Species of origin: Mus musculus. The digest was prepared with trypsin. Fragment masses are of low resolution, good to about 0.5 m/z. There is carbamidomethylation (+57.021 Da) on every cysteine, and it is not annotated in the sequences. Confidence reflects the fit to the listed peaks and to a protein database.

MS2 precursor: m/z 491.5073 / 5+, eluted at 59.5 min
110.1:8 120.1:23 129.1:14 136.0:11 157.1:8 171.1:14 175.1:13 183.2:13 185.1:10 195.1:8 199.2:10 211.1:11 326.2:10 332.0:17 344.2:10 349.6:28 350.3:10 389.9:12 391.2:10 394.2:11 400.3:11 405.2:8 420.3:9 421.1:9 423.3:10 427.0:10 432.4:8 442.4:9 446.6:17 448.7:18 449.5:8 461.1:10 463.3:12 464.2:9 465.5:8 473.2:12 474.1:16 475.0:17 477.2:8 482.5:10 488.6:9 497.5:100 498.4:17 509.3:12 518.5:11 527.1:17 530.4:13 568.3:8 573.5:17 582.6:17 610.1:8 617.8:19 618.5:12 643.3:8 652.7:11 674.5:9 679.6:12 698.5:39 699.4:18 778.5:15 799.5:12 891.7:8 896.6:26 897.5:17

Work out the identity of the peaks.
175.1 is y1 +R | 530.4 is y4 +NKL | 698.5 is y6 +PA | 799.5 is y7 +T | 896.6 is y8 +P | 497.5 is y9(2+) +P | 679.6 is b6 | 778.5 is b7 +V | 389.9 is b7(2+) | 891.7 is b8 +L | 446.6 is b8(2+) | 475.0 is b9(2+) +G | 518.5 is b10(2+) +S | 582.6 is b11(2+) +Q | 674.5 is b13(2+) +AL | 157.1 is y1-H2O | 183.2 is b2-NH3 | 699.4 is y6+i | 897.5 is y8+i

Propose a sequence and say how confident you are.
1. AKRPLLVLGSQALLPPTPANKLR	99%

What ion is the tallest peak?
Peak m/z 497.5 -> y9(2+): the last 9 residues (PPTPANKLR), charge 2+.

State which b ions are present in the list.
b6, b7, b8, b9, b10, b11 and b13.